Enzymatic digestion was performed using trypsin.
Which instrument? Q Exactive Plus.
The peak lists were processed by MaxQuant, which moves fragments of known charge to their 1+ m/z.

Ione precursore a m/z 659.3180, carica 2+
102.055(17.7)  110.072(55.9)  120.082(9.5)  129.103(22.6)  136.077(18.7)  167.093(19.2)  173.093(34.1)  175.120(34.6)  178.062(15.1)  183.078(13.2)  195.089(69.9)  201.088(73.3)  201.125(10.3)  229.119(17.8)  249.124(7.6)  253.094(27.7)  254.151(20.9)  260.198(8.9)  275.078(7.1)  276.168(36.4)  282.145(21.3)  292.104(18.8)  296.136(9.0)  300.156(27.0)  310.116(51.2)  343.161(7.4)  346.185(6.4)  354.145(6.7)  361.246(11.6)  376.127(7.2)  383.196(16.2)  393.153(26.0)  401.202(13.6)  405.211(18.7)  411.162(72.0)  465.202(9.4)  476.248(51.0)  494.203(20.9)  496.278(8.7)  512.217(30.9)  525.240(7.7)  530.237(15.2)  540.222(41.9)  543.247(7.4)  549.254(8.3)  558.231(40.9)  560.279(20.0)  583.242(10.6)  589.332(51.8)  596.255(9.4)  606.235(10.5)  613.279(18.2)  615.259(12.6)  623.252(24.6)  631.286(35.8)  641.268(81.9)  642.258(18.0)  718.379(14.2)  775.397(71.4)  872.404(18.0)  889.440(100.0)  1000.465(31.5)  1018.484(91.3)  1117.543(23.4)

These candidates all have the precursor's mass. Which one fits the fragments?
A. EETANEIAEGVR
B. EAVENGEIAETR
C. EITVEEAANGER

EAVENGEIAETR, option B. Counting the matched b and y ions gives 1 for A, 13 for B and 1 for C.

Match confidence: 99%
Interpreted peaks: [(102.055, "a(1)"), (173.093, "a(2)"), (175.120, "y(1)"), (183.078, "b(2)-H2O"), (201.088, "b(2)"), (201.125, "VE-CO internal"), (229.119, "VE internal"), (276.168, "y(2)"), (282.145, "b(3)-H2O"), (300.156, "b(3)"), (343.161, "VEN internal"), (405.211, "y(3)"), (476.248, "y(4)"), (543.247, "b(5)"), (583.242, "b(6)-NH3"), (589.332, "y(5)"), (718.379, "y(6)"), (775.397, "y(7)"), (889.440, "y(8)"), (1000.465, "y(9)-H2O"), (1018.484, "y(9)"), (1117.543, "y(10)")]